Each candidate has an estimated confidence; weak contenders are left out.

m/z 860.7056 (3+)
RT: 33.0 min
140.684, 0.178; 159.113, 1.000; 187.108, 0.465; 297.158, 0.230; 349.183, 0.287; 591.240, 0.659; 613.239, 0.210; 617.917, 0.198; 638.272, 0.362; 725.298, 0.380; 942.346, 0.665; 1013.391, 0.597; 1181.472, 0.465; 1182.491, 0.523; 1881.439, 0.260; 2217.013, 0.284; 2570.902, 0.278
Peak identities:
ion	m/z
y3 +SSR	349.183
y6 +SSD	638.272
y7 +S	725.298
y9 +GC[+57.0215]	942.346
y10 +A	1013.391
y12 +PA	1181.472
y12^2	591.240
b2 +SV	187.108
a2	159.113
Potential peptides:
1) SVESQGAIHGSMSQPAAGC[+57.0215]SSSDSSR 0.90
Mods: carbamidomethylation on C19 | Chemical formula: C99H162N34O43S2 | Error: -1.0 ppm | Share of listed intensity explained: 69% | From protein: Serine/threonine-protein kinase VRK1 (Vrk1, Q80X41) | Protein's organism: Mus musculus | Order taken from the database: S1-V2, E3-Q14, P15-A16, G18-C19, S21-D23, S24-R26

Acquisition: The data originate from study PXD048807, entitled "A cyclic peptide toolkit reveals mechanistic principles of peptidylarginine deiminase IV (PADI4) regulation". Taxonomy: Mus musculus. Sample details: strain: E14 mouse embryonic stem cells; material: cell lysate; genotype: stable expression of human PADI4; extract: cyclic peptide pull-down. Proteolytic enzyme: trypsin. The measurements used Q Exactive as the mass spectrometer and HCD for fragmentation.